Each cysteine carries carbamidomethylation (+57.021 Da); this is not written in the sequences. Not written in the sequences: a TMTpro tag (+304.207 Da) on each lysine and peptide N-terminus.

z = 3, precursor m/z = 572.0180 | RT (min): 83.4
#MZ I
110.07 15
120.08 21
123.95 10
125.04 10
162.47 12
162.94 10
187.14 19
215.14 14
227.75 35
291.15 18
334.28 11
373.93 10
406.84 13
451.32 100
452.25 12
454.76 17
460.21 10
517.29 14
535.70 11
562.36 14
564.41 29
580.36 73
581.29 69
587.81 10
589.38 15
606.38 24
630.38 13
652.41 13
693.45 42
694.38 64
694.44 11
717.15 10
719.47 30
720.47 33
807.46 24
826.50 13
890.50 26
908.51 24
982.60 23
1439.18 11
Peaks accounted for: {"451.32": "y1 +K", "580.36": "y2 +E", "693.45": "y3 +L", "452.25": "b1 +M(+15.99)", "581.29": "b2 +E", "694.38": "b3 +L", "807.46": "b4 +I", "908.51": "b5 +T", "562.36": "y2-H2O", "517.29": "b2-CH4SO", "630.38": "b3-CH4SO", "890.50": "b5-H2O", "187.14": "int IT-CO", "215.14": "int IT"}
Potential peptides:
1. M(+15.99)ELITILEK: high, 99%
Modifications: oxidation on M1 | Formula: C65[13C]14H138N12[15N]4O22S | Mass error: +4.6 ppm | Share of listed intensity explained: 54% | Observed mass: 1713.032 Da

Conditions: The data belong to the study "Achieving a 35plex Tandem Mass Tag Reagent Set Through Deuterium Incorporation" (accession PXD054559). This sample is of Homo sapiens origin. Proteins were subjected to digestion with trypsin. The experiment used HCD for fragmentation.